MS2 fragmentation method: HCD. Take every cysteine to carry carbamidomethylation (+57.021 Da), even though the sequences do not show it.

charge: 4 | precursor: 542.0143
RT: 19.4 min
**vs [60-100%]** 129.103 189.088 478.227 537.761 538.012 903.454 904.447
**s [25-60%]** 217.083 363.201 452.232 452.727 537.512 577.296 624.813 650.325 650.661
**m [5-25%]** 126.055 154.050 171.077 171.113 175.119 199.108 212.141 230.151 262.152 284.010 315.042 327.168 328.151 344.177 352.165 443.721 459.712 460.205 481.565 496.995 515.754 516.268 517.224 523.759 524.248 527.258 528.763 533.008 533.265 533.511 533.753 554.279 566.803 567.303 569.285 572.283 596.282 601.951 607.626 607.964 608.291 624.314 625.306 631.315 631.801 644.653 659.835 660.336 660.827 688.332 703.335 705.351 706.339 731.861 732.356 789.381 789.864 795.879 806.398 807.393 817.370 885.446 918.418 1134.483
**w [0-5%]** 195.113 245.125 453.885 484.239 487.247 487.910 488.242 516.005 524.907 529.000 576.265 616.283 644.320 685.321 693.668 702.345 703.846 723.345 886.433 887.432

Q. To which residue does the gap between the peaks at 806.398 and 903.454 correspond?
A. The match is proline (P): gap 97.056, residue mass 97.053.

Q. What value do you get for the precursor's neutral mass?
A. 2164.028 Da, obtained as 4 × (m/z − 1.00728).

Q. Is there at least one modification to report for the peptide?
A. No.

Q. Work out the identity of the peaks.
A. y1 +R at 175.119, y2 +S at 262.152, y3 +T at 363.201, y4 +D at 478.227, y5 +V at 577.296, y6 +Q at 705.351, y7 +T at 806.398, y8 +P at 903.454, y8(2+) at 452.232, y10(2+) +TK at 566.803, y11(2+) +D at 624.314, y12(2+) +A at 659.835, y14(2+) +GS at 731.861, y14(3+) at 488.242, y15(2+) +D at 789.381, y16(3+) +K at 569.285, y17(3+) +D at 607.626, y18(3+) +K at 650.325, b2 +SE at 217.083, b4 +KD at 460.205, b6 +KD at 703.335, b6(2+) at 352.165, b9 +GSA at 918.418, b9(2+) at 459.712, b10(2+) +D at 517.224, b11 +T at 1134.483, b12(2+) +K at 631.801, b13(3+) +P at 453.885, y2-NH3 at 245.125, y6-NH3 at 688.332, y6-H2O(2+) at 344.177, y8-H2O at 885.446, y8-NH3 at 886.433, y8-NH3(2+) at 443.721, y14-NH3(2+) at 723.345, b3-H2O at 327.168, b3-NH3 at 328.151, b6-H2O at 685.321, a2 at 189.088, parent-H2O(4+) at 537.512, parent-NH3(4+) at 537.761, int. PT-CO at 171.113, int. PT at 199.108, int. TK-H2O at 212.141, int. TK at 230.151, parent-NH3(4+)+i at 538.012, y18(3+)+i at 650.661, y12(2+)+i at 660.336, y14(2+)+i at 732.356, y8-NH3+i at 887.432

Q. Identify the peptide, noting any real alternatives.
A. SEKDKDGSADTKPTQVDTSR
Certainty: 0.99

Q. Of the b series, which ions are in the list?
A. b2, b4, b6, b9, b10, b11, b12 and b13.